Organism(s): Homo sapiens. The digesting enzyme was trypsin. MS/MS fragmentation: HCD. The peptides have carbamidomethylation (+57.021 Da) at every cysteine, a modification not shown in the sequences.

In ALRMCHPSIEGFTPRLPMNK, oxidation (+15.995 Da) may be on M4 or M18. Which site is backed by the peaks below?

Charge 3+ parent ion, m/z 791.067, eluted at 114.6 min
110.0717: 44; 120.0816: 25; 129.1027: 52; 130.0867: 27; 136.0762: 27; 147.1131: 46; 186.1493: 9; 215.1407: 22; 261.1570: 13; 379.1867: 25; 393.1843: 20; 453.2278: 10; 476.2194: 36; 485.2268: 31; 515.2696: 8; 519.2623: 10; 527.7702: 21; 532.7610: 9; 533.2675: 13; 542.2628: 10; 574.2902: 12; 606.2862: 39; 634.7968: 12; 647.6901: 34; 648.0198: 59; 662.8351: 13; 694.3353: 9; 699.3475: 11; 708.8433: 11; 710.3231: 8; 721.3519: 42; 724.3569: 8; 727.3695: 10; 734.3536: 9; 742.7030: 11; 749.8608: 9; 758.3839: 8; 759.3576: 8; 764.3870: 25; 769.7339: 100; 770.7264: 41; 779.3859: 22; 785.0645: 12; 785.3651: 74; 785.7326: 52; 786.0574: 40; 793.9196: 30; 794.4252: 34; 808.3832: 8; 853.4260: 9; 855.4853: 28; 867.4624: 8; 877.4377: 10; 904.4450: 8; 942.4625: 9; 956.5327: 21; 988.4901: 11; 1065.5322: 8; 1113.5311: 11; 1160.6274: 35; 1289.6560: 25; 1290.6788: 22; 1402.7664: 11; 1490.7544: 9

With the modification on M4 there is a fit to b10++ at 606.2862, b6 at 785.3651 and y10 at 1160.6274; with it on M18 there is not. The site turns out to be M4: ALRM[+15.9949]CHPSIEGFTPRLPMNK.

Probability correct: 99%
Marked peaks: 110.07 immonium H | 120.08 immonium F | 129.10 y1-H2O | 130.09 y1-NH3 | 147.11 y1 | 261.16 y2 | 393.18 b6++ | 476.22 b8-H2O++ | 485.23 b8++ | 532.76 b9-H2O++ | 606.29 b10++ | 634.80 b11++ | 721.35 b6-CH4SO | 749.86 b13-H2O++ | 769.73 prec-CH4SO+++ | 785.06 prec-H2O+++ | 785.37 b6 | 793.92 y14++ | 794.43 y14++ 13C | 855.49 y7 | 942.46 y16++ | 956.53 y8 | 1160.63 y10 | 1289.66 y11 | 1402.77 y12